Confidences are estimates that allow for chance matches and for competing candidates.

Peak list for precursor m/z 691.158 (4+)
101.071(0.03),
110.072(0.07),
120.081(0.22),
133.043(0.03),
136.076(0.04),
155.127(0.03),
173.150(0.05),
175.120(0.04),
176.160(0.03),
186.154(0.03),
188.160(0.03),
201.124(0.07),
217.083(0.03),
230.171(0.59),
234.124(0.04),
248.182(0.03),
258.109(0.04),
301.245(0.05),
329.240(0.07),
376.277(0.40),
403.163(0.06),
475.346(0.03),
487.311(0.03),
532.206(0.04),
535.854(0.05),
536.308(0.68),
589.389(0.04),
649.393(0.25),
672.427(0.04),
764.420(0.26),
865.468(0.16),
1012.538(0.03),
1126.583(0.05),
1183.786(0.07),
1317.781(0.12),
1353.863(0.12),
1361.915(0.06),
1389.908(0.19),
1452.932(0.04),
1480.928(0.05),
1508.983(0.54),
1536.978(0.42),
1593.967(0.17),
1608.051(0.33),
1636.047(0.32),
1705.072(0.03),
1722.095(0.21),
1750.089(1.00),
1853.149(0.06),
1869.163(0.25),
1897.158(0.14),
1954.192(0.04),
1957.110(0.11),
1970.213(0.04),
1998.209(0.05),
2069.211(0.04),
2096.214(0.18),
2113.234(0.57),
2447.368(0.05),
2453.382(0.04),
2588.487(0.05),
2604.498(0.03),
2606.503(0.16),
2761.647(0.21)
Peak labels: 1750.089 is b10 | 536.308 is y2 | 230.171 is tag ion | 2113.234 is b13 | 1508.983 is a8 | 1536.978 is b8 | 376.277 is y1 | 1608.051 is a9 | 1636.047 is b9 | 764.420 is y4 | 1869.163 is a11 | 649.393 is y3 | 120.081 is imm(F) | 1722.095 is a10 | 1389.908 is b7 | 2096.214 is b13-NH3 | 865.468 is y5 | 1897.158 is b11 | 329.240 is b1 | 1361.915 is a7 | 301.245 is a1 | 1998.209 is b12 | 1126.583 is y7 | 1970.213 is a12 | 1012.538 is y6 | 133.043 is imm(C(cam)) | 217.083 is int. TD | 487.311 is b3
ID: [TMT6plex]-VGTK[TMT6plex]K[TMT6plex]TSFVNFTDIC[Carbamidomethyl]K[TMT6plex] 99%
Mods: a TMT 6/10/11-plex tag on the N-terminus, a TMT 6/10/11-plex tag on K4, a TMT 6/10/11-plex tag on K5, carbamidomethylation on C15 and a TMT 6/10/11-plex tag on K16
Chemical formula: C114[13C]16H213N25[15N]4O33S
Monoisotopic mass: 2760.6019 Da
Explained intensity: 77%
Bonds covered: 11 of 15
From protein: Eukaryotic translation initiation factor 2 subunit 2 (EIF2S2, P20042)
Protein's organism: Homo sapiens
Order not shown by the fragments: G2-T3, K4-S7

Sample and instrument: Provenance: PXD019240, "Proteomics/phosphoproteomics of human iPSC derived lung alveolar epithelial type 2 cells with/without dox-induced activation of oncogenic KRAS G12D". Organism: Homo sapiens. Recorded for this sample: strain: iPSC line with NKX2-1 GFP and SFTPC tdTomato reporters; material: iPSC-derived alveolar epithelial type 2 cells; genotype: doxycycline-inducible KRAS G12D in AAVS1; extract: whole proteome; tmt mix: doxycycline vs vehicle. enzyme=trypsin. Spectra from Q Exactive HF-X. Fragment peaks have been charge-reduced to 1+ wherever their charge could be determined.